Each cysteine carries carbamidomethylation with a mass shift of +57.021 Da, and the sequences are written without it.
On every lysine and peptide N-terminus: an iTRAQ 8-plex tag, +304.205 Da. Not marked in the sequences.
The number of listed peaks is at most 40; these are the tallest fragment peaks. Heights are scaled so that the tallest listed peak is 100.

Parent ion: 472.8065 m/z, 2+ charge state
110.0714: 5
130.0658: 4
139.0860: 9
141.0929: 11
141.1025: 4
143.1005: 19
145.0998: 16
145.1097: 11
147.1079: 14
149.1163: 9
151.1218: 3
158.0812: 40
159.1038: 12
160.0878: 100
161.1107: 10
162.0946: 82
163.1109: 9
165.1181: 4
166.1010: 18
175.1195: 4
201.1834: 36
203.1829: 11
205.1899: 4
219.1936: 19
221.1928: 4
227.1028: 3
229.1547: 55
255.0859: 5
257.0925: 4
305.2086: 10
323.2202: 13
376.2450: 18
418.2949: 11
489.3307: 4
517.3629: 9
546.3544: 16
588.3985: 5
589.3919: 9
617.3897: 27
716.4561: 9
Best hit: AIGAVPL
Certainty: 0.95
Also possible: none found
Modifications: only the fixed ones
Monoisotopic mass: 943.6009 Da
Mass error: -2.6 ppm
Intensity explained: 22%
Cleavages seen: 5 of 6
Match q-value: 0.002
Fragment ions:
110.0714: 5 "n/a"
130.0658: 4 "n/a"
139.0860: 9 "n/a"
141.0929: 11 "n/a"
141.1025: 4 "n/a"
143.1005: 19 "n/a"
145.0998: 16 "n/a"
145.1097: 11 "n/a"
147.1079: 14 "n/a"
149.1163: 9 "n/a"
151.1218: 3 "n/a"
158.0812: 40 "n/a"
159.1038: 12 "n/a"
160.0878: 100 "n/a"
161.1107: 10 "n/a"
162.0946: 82 "n/a"
163.1109: 9 "n/a"
165.1181: 4 "n/a"
166.1010: 18 "n/a"
175.1195: 4 "n/a"
201.1834: 36 "n/a"
203.1829: 11 "n/a"
205.1899: 4 "n/a"
219.1936: 19 "n/a"
221.1928: 4 "n/a"
227.1028: 3 "n/a"
229.1547: 55 "y2"
255.0859: 5 "n/a"
257.0925: 4 "n/a"
305.2086: 10 "cleaved tag"
323.2202: 13 "n/a"
376.2450: 18 "b1"
418.2949: 11 "n/a"
489.3307: 4 "b2"
517.3629: 9 "n/a"
546.3544: 16 "b3"
588.3985: 5 "n/a"
589.3919: 9 "a4"
617.3897: 27 "b4"
716.4561: 9 "b5"

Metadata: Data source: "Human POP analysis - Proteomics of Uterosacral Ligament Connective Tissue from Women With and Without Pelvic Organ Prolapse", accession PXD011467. Sampled organism(s): Homo sapiens. Sample details: material: uterosacral ligament connective tissue. Enzyme: trypsin. MS/MS acquired on Q Exactive.